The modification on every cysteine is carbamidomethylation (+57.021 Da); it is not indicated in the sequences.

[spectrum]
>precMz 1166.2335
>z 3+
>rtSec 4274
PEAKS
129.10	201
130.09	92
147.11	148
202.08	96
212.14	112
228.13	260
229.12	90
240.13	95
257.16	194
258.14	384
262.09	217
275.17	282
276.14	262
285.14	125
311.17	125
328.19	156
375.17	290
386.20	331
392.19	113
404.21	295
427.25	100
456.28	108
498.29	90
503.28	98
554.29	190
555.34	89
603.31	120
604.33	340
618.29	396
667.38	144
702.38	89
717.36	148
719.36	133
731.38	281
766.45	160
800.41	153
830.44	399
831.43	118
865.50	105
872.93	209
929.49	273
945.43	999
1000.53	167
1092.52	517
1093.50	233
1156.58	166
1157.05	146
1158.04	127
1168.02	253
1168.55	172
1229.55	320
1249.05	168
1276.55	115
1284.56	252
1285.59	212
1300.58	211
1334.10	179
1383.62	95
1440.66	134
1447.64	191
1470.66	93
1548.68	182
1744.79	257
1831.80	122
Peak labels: 147.11: y1 +K, 275.17: y2 +Q, 404.21: y3 +E, 503.28: y4 +V, 604.33: y5 +T, 719.36: y6 +D, 1092.52: y9 +FPE, 872.93: y15++, 228.13: b2 +IN, 375.17: b3 +M(+15.99), 618.29: b5 +KD, 731.38: b6 +L, 830.44: b7 +V, 129.10: y1-H2O, 130.09: y1-NH3, 257.16: y2-H2O, 258.14: y2-NH3, 386.20: y3-H2O, 311.17: b3-CH4SO, 554.29: b5-CH4SO, 667.38: b6-CH4SO, 766.45: b7-CH4SO, 202.08: internal-NS, 229.12: internal-DL, 262.09: internal-NM(+15.99), 276.14: internal-M(+15.99)K, 285.14: internal-HF, 328.19: internal-DLV, 427.25: internal-DLVV, 456.28: internal-KDLV
Possible identities: {"INM(+15.99)KDLVVAYGTTENSPVTFAHFPEDTVEQK": "99%"}
PTMs: oxidation on M3 | Matched intensity: 51% | From protein: Medium-chain acyl-CoA ligase ACSF2, mitochondrial (ACSF2, Q96CM8) | Position in protein: 399-429 | Taxon: Homo sapiens

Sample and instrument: Organism: Homo sapiens. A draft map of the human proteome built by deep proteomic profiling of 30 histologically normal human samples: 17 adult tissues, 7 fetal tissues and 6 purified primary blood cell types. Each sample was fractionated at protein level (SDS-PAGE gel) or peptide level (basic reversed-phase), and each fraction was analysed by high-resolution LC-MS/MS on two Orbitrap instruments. Sample details: clinical group: histologically normal; time: adult; material: kidney; extract: SDS-PAGE gel protein fractionation; method: gel fractionation, LTQ Orbitrap Elite; fraction: 20. The digesting enzyme was trypsin. The peptide ions were fragmented by HCD.